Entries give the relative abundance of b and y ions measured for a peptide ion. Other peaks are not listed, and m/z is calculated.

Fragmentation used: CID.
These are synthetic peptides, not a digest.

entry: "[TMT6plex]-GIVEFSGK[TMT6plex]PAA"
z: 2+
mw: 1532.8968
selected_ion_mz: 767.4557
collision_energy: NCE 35
mz: [258.14,287.19,400.28,453.77,499.34,518.29,615.40,624.36,628.39,638.89,672.42,687.41,722.93,759.46,775.46,862.49,906.52,919.51,1035.57,1134.64,1247.72,1276.77]
intensity: [2,12,26,56,20,1,8,6,36,100,20,16,58,72,12,15,30,8,21,22,7,7]
label: ["y3+","b1+","b2+","y7++","b3+","y8++","y4+","y10++","b4+","b8++","y5+","b9++","b10++","y6+","b5+","b6+","y7+","b7+","y8+","y9+","y10+","b8+"]

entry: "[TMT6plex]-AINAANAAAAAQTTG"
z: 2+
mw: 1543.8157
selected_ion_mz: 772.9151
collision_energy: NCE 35
mz: [301.21,406.19,477.23,548.27,599.37,619.30,670.41,690.34,784.45,855.49,875.42,926.53,997.56,1068.60,1139.64,1267.70]
intensity: [9,18,18,18,18,27,27,18,18,27,9,55,91,91,100,18]
label: ["b1+","y4+","y5+","y6+","b4+","y7+","b5+","y8+","b6+","b7+","y10+","b8+","b9+","b10+","b11+","b12+"]

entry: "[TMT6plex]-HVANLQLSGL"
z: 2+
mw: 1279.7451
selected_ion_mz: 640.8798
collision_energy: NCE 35
mz: [276.16,367.23,382.73,389.24,446.76,466.30,503.31,517.30,537.33,546.82,575.33,630.38,651.38,744.43,764.46,815.46,892.52,1005.60]
intensity: [4,2,6,8,96,5,100,7,41,52,34,3,7,2,16,2,30,9]
label: ["y3+","b1+","b5++","y4+","b6++","b2+","b7++","y5+","b3+","b8++","b9++","y6+","b4+","y7+","b5+","y8+","b6+","b7+"]

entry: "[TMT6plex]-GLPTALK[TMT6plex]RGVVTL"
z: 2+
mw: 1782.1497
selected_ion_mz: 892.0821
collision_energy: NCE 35
mz: [287.19,400.28,497.33,501.34,570.38,593.40,598.38,644.41,648.43,669.41,676.94,692.45,726.48,748.99,776.01,782.50,826.53,1001.67,1114.75,1139.76,1185.79,1286.84,1295.86,1383.89,1451.95,1496.97]
intensity: [20,44,2,2,7,3,7,10,22,12,20,43,60,13,64,10,71,13,12,7,10,5,1,100,2,4]
label: ["b1+","b2+","b3+","y7++","b7++","y9++","b4+","y6+","b8++","b5+","b9++","y11++","b10++","y12++","b11++","b6+","b12++","y7+","y8+","b7+","y9+","y10+","b8+","y11+","b10+","y12+"]

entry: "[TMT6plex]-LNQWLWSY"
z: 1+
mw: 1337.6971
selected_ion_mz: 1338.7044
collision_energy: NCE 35
mz: [457.30,585.36,754.36,771.44,884.52,1070.60,1157.63]
intensity: [6,22,3,53,100,83,60]
label: ["b2+","b3+","y5+","b4+","b5+","b6+","b7+"]

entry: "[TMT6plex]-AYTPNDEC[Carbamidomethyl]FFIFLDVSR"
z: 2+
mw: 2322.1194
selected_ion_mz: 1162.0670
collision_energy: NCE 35
mz: [361.22,464.27,476.25,565.32,572.31,589.33,662.37,716.85,736.40,774.36,776.41,831.39,849.48,879.91,891.44,930.44,996.55,1011.97,1020.48,1143.62,1180.51,1303.65,1327.58,1432.69,1474.65,1547.72,1587.74,1661.76,1734.80,1758.82,1847.89,1859.86,1962.91]
intensity: [16,26,8,46,2,7,1,1,27,4,7,3,14,6,89,4,20,4,15,35,6,18,12,80,21,10,21,6,11,100,6,21,19]
label: ["y3+","b2+","y4+","b3+","y9++","y5+","b4+","y11++","y6+","y12++","b5+","y13++","y7+","y14++","b6+","y15++","y8+","y16++","b7+","y9+","b8+","y10+","b9+","y11+","b10+","y12+","b11+","y13+","b12+","y14+","b13+","y15+","b14+"]

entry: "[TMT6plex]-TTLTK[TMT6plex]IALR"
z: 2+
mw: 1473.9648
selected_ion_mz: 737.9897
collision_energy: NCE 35
mz: [288.20,331.22,359.24,415.29,432.27,465.82,472.32,502.33,522.36,545.35,558.87,572.88,594.39,646.40,650.93,829.58,930.63,1003.66,1043.71,1116.74,1144.76,1187.78,1300.86]
intensity: [6,22,15,3,21,4,18,32,6,30,37,24,100,15,83,18,42,20,26,16,56,31,60]
label: ["y2+","b1+","y3+","y5++","b2+","y6++","y4+","b5++","y7++","b3+","b6++","y8++","b7++","b4+","b8++","y5+","y6+","b5+","y7+","b6+","y8+","b7+","b8+"]

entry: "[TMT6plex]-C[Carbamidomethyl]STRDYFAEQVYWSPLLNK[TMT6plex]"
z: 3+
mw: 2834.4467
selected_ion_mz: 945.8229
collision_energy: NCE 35
mz: [376.28,390.20,407.27,425.21,477.23,490.32,543.83,580.27,603.40,615.79,625.36,674.89,680.31,716.49,734.38,738.92,744.34,793.88,803.45,813.54,838.96,849.41,875.41,900.57,912.50,968.45,994.03,1012.47,1051.54,1086.65,1117.03,1129.59,1159.54,1173.57,1180.12,1223.63,1230.58,1249.71,1359.62,1476.84,1487.68,1586.75]
intensity: [18,30,5,5,2,14,4,5,9,5,2,5,18,11,7,4,43,50,7,50,5,9,64,100,14,25,4,41,5,20,5,4,4,7,4,2,5,14,4,4,2,4]
label: ["y1+","b1+","y5++","b5++","b2+","y2+","y7++","b7++","y3+","b8++","y8++","y9++","b9++","y4+","b4+","y10++","b10++","b11++","y11++","y5+","y12++","b5+","b12++","y6+","y13++","b13++","y14++","b6+","y15++","y7+","b16++","y16++","b7+","b17++","y17++","y18++","b8+","y8+","b9+","y10+","b10+","b11+"]

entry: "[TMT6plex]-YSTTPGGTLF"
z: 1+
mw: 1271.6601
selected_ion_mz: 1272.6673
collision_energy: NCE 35
mz: [393.23,480.27,581.31,591.31,682.36,692.36,779.41,836.44,880.44,893.46,994.50,1107.59]
intensity: [8,12,24,25,100,5,1,12,3,22,52,76]
label: ["b1+","b2+","b3+","y6+","b4+","y7+","b5+","b6+","y9+","b7+","b8+","b9+"]

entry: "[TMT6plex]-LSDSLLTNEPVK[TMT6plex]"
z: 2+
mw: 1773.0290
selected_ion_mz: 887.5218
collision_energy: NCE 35
mz: [343.25,376.28,430.29,475.34,545.31,571.85,572.40,632.35,701.44,716.40,745.43,815.48,858.51,916.53,959.56,1029.61,1073.60,1142.70,1202.65,1229.73,1299.70,1344.76,1398.77,1431.79]
intensity: [10,34,7,4,90,9,100,26,14,1,44,25,48,46,19,35,25,10,83,82,4,7,19,19]
label: ["b1+","y1+","b2+","y2+","b3+","y8++","y3+","b4+","y4+","y11++","b5+","y5+","b6+","y6+","b7+","y7+","b8+","y8+","b9+","y9+","b10+","y10+","b11+","y11+"]

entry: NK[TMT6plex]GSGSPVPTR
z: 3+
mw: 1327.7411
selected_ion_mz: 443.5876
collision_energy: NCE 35
mz: [175.12,187.11,236.65,265.17,276.17,285.17,308.68,328.69,337.20,357.20,373.22,380.71,400.72,429.23,472.31,478.77,527.30,529.33,569.34,577.82,607.86,616.36,656.37,673.38,713.39,760.42,800.43,857.47]
intensity: [6,2,11,2,2,44,32,18,8,6,37,73,8,29,30,8,2,9,100,6,1,7,7,6,19,23,2,1]
label: ["y1+","y3++","y4++","b3++","y2+","y5++","b4++","y6++","b5++","y7++","y3+","b6++","y8++","y9++","b2+","b8++","b9++","b3+","y5+","b10++","y10++","b4+","y6+","b5+","y7+","b6+","y8+","b7+"]

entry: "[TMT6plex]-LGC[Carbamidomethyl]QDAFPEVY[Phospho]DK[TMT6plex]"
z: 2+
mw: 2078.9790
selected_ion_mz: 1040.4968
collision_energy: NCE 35
mz: [343.25,376.28,400.28,491.30,560.31,603.79,688.36,734.33,803.39,833.40,874.43,962.44,1021.50,1059.50,1118.55,1206.56,1247.59,1277.60,1346.66,1392.63,1520.69,1589.69,1704.72,1737.74]
intensity: [4,34,3,4,5,1,9,12,100,15,36,11,68,68,2,15,15,55,11,6,1,3,20,4]
label: ["b1+","y1+","b2+","y2+","b3+","y7++","b4+","y3+","b5+","y4+","b6+","y5+","b7+","y6+","b8+","y7+","b9+","y8+","b10+","y9+","y10+","b11+","b12+","y12+"]

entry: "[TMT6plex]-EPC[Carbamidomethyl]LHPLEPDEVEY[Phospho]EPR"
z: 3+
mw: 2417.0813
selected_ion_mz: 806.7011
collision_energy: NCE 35
mz: [272.17,322.63,359.21,387.15,401.21,433.72,482.25,501.20,538.79,558.72,603.31,607.24,616.30,644.24,651.84,671.76,709.35,728.31,729.38,773.29,776.83,823.41,845.36,866.44,872.35,887.93,901.90,963.49,981.92,1001.40,1009.44,1030.45,1073.97,1076.58,1116.42,1122.49,1205.62,1213.48,1342.52,1455.60,1552.66]
intensity: [12,1,10,1,2,37,8,2,23,2,100,7,14,12,5,3,23,11,49,80,60,10,6,85,11,12,3,1,4,5,7,9,45,5,6,5,9,82,3,14,15]
label: ["y2+","y4++","b1+","y5++","y3+","b5++","b6++","y7++","b7++","y8++","b8++","y9++","b3+","y4+","b9++","y10++","b10++","y11++","b4+","y5+","y12++","b12++","y13++","b5+","y6+","b13++","y14++","b6+","y15++","y7+","b14++","y16++","b15++","b7+","y8+","b16++","b8+","y9+","y10+","y11+","y12+"]